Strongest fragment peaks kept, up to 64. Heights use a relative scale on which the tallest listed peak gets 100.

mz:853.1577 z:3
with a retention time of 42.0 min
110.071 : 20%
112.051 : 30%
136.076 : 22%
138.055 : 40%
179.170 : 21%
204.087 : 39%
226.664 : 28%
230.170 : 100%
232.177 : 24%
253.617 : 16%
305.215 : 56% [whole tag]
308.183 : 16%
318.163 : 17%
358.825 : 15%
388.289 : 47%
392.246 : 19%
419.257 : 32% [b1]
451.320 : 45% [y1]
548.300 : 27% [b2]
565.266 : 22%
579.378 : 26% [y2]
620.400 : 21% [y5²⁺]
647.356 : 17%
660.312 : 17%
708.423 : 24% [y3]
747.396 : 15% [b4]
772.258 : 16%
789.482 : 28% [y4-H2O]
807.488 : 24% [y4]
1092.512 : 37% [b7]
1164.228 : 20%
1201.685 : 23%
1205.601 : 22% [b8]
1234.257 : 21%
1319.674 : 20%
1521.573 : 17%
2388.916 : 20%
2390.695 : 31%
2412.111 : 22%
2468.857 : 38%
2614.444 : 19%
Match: (+304.21)-NEQASEEILK(+304.21)VEQK(+304.21)
ID confidence: 0.99
Modified residues: a TMTpro tag on the N-terminus, a TMTpro tag on K10 and a TMTpro tag on K14
Formula: C93[13C]21H192N22[15N]6O36
Monoisotopic mass: 2556.4581 Da
Precursor mass error: -2.7 ppm
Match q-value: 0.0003
Taxon: Homo sapiens
Stretches of unproven order: Q3-A4, S5-E7

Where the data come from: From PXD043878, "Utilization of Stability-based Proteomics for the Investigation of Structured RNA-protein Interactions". This one is from Homo sapiens. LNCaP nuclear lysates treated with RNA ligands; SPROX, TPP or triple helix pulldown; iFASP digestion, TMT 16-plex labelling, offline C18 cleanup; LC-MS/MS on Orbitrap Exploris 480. Sample conditions: strain: LNCaP; material: nuclear lysate. Digestion of the proteins employed trypsin. Tandem mass spectra were obtained on Orbitrap Exploris 480 by means of HCD fragmentation.